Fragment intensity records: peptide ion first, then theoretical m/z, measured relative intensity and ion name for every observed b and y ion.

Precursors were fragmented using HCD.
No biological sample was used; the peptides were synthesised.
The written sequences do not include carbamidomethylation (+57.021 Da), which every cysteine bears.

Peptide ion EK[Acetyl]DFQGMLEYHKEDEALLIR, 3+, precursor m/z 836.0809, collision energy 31
[908.97, 999] y15++
[1104.04, 519] y18++
[1086.62, 480] y9
[958.52, 410] y8
[1046.53, 350] y17++
[1223.67, 310] y10
[300.16, 230] b2
[612.34, 230] y10++
[714.45, 230] y6
[693.87, 210] y11++
[1386.74, 210] y11
[973.00, 180] y16++
[829.48, 170] y7
[880.46, 160] y14++
[814.94, 150] y13++
[175.12, 80] y1
[585.41, 70] y5
[758.39, 70] y12++
[415.18, 60] b3
[1515.78, 60] y12
[543.81, 50] y9++
[288.20, 30] y2

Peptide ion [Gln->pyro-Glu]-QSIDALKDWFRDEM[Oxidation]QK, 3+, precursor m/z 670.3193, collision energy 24
[578.27, 999] y8++
[854.43, 519] b8
[699.83, 500] y10++
[756.37, 410] y11++
[498.22, 330] b5
[791.89, 330] y12++
[729.85, 310] b12++
[427.18, 300] b4
[849.40, 250] y13++
[635.78, 230] y9++
[931.92, 110] b15++
[147.11, 100] y1
[551.25, 90] y4
[794.38, 90] b13++
[422.21, 70] y3
[611.30, 60] b6
[312.16, 50] b3
[867.89, 50] b14++
[666.28, 40] y5

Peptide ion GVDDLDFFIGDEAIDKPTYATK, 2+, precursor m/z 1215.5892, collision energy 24
[1408.70, 999] y13
[680.36, 569] y6
[808.46, 509] y7
[1521.78, 509] y14
[1022.48, 500] b9
[908.46, 400] y16++
[909.40, 360] b8
[923.48, 290] y8
[1668.85, 280] y15
[762.33, 270] b7
[1236.65, 270] y11
[615.26, 200] b6
[1622.72, 190] b15
[1107.60, 180] y10
[965.98, 170] y17++
[1137.54, 170] y20++
[319.20, 160] y3
[1080.03, 160] y19++
[1750.82, 160] b16
[1036.57, 150] y9
[248.16, 140] y2
[1194.53, 130] b11
[1351.67, 100] y12
[1815.92, 100] y16
[482.26, 90] y4
[500.24, 90] b5
[1142.54, 80] b21++
[1079.50, 70] b10
[1394.61, 70] b13
[1930.94, 70] y17
[834.93, 60] y15++
[1323.57, 60] b12
[1507.70, 60] b14
[387.15, 50] b4
[583.31, 40] y5